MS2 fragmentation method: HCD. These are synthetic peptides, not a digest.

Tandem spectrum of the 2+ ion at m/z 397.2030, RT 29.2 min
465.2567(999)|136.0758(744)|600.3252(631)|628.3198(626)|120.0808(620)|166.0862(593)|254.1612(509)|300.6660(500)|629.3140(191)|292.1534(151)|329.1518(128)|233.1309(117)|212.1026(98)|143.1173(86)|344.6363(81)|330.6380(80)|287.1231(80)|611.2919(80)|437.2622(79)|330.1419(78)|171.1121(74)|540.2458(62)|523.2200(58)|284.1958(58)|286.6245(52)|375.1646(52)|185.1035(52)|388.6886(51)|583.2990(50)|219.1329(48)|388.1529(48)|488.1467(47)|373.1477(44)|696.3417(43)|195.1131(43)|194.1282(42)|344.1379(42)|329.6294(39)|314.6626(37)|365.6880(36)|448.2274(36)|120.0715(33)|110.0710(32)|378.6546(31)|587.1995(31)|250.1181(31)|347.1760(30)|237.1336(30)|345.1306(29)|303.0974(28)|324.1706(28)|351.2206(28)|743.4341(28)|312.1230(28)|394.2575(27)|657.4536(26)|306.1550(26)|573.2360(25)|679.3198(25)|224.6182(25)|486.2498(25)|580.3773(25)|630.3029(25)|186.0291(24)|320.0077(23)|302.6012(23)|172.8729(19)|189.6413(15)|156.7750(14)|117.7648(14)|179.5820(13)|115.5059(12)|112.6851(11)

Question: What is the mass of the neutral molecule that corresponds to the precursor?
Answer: 792.391 Da, found by subtracting 1.00728 from the m/z and multiplying the difference by 2.

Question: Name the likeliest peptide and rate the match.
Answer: PRPNYF (very high, 99%)

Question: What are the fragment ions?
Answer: 166.0862 (y1 +F); 329.1518 (y2 +Y); 540.2458 (y4 +PN); 696.3417 (y5 +R); 254.1612 (b2 +PR); 465.2567 (b4 +PN); 233.1309 (b4++); 628.3198 (b5 +Y); 314.6626 (b5++); 523.2200 (y4-NH3); 679.3198 (y5-NH3); 237.1336 (b2-NH3); 448.2274 (b4-NH3); 224.6182 (b4-NH3++); 611.2919 (b5-NH3); 306.1550 (b5-NH3++); 437.2622 (a4); 600.3252 (a5); 388.6886 (precursor-NH3++); 212.1026 (int PN); 375.1646 (int PNY); 120.0808 (imm F); 136.0758 (imm Y)

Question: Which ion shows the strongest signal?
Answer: The ion at m/z 465.2567 is b4, corresponding to the first 4 residues (PRPN), charge 1+.